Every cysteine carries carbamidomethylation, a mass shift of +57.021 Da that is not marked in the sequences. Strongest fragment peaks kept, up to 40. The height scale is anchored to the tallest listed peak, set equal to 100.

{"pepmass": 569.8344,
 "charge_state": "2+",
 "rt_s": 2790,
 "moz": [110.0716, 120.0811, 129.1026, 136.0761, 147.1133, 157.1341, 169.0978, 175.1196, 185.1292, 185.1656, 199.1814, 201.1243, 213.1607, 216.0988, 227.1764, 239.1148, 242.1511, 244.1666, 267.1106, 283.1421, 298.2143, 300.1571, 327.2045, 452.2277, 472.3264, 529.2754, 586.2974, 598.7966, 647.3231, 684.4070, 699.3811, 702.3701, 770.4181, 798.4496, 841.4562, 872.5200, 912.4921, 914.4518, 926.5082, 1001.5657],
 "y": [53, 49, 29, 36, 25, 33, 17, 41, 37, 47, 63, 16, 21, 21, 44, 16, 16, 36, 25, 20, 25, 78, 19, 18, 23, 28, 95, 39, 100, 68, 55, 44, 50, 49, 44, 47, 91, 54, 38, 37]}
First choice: LLAAALGPAGER
ID confidence: 0.99
Alternative assignments: -
Explained intensity: 36%; Bond coverage: 7 of 11; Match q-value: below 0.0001; From protein: Kelch repeat and BTB domain-containing protein 11 (KBTBD11, A0A6J2DGM4); Organism: Zalophus californianus; Neutral mass: 1137.654 Da; Residues whose order the peaks leave open: P8-E11
Peak annotations: 175.1196 (y1), 199.1814 (a2), 227.1764 (b2), 242.1511 (internal-ALG), 283.1421 (internal-GPAG), 298.2143 (b3), 327.2045 (internal-LAAA), 529.2754 (y5), 586.2974 (y6), 699.3811 (y7), 770.4181 (y8), 841.4562 (y9), 912.4921 (y10)
Likely interfering peptide: IADLPPANPDHIGGYR [z=3] - 185.1292 (b2), 300.1571 (b3), 452.2277 (y4), 702.3701 (y6), 914.4518 (y8)

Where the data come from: The specimen is from Zalophus californianus. Proteomics of cerebrospinal fluid from stranded California sea lions to find candidate biomarkers of domoic acid toxicosis. Animals were grouped as acute toxicosis (n=8), chronic toxicosis (n=19) or no toxicosis (n=13), with 40 post-mortem CSF samples analysed label-free. The proteins underwent trypsin digestion. Acquisition was done on Orbitrap Fusion Lumos.